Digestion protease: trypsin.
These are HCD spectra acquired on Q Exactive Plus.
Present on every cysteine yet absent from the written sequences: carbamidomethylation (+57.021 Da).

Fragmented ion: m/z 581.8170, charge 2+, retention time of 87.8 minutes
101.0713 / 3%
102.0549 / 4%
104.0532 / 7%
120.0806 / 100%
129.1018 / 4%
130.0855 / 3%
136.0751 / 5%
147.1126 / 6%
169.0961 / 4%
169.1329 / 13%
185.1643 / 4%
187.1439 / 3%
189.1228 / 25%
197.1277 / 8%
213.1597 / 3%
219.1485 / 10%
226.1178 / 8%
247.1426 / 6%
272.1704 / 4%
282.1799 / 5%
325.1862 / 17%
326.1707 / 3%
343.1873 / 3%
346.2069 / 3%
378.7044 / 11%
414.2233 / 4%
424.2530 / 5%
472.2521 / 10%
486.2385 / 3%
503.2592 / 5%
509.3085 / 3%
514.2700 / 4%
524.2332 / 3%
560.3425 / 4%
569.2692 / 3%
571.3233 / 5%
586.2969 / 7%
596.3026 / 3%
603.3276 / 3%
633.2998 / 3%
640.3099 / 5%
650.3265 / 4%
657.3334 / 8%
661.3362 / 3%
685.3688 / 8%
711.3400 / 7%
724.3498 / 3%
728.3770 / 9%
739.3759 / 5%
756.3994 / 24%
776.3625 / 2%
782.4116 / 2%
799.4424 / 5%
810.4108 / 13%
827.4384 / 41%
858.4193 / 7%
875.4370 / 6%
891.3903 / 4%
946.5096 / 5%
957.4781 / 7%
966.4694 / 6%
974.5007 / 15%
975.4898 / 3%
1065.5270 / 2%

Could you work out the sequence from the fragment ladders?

The neutral mass is 1161.619 Da for the 2+ precursor at m/z 581.8170.

b series, N-terminal end first, starting from the mass of a proton (1.007):
b2 197.1277: +196.1204 = maybe P + V; order not shown
b3 325.1862: +128.0585 = Q
b4 424.2530: +99.0668 = V
b5 571.3233: +147.0703 = F
b6 685.3688: +114.0455 = N
b7 756.3994: +71.0306 = A
b8 827.4384: +71.0390 = A
b9 974.5007: +147.0623 = F
Last b ion to whole peptide (MH+, less water): 170.12 = maybe A + V, or G + L/I; order not shown

Together the steps give (196.1204 Da)QVFNAAF(170.12 Da), with each open stretch written as its mass.

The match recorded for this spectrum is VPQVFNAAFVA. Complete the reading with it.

196.1204 = VP (calculated 196.121)
170.12 = VA (calculated 170.106)
Peptide mass: 1161.618 Da (calculated).

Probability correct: 98%
Peaks accounted for: immonium Q = 101.0713; immonium F = 120.0806; a2 = 169.1329; y2 = 189.1228; b2 = 197.1277; int VF-CO = 219.1485; int PQ = 226.1178; int VF = 247.1426; b3 = 325.1862; b4 = 424.2530; int PQVF = 472.2521; b5 = 571.3233; int PQVFN = 586.2969; int PQVFNA = 657.3334; b6 = 685.3688; y7 = 739.3759; b7 = 756.3994; a8 = 799.4424; b8-NH3 = 810.4108; b8 = 827.4384; a9 = 946.5096; b9-NH3 = 957.4781; b9 = 974.5007